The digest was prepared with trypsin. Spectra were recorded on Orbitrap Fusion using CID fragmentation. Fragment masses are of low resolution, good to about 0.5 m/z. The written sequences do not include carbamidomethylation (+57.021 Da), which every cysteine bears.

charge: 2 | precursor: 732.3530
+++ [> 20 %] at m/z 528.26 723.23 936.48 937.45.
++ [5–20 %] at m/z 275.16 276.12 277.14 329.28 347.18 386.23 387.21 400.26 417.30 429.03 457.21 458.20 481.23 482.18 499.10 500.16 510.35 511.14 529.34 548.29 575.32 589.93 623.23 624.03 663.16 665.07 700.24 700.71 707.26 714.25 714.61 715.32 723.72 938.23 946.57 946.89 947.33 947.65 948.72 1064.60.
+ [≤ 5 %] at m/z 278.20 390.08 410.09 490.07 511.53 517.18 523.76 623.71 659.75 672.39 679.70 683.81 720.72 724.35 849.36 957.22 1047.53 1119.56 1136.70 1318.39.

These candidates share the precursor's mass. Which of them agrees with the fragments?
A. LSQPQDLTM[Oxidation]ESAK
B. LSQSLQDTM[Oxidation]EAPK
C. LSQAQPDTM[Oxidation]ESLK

C fits best. b and y ions matched in the spectrum: 1 for A, 2 for B and 8 for C.

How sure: 99%
Ions assigned: 347.18 y3, 400.26 b4, 458.20 y4-H2O, 510.35 b5-H2O, 528.26 b5, 529.34 b5 isotope, 623.23 y5, 707.26 y6-NH3, 936.48 y8, 937.45 y8 isotope, 1047.53 y9-NH3, 1064.60 y9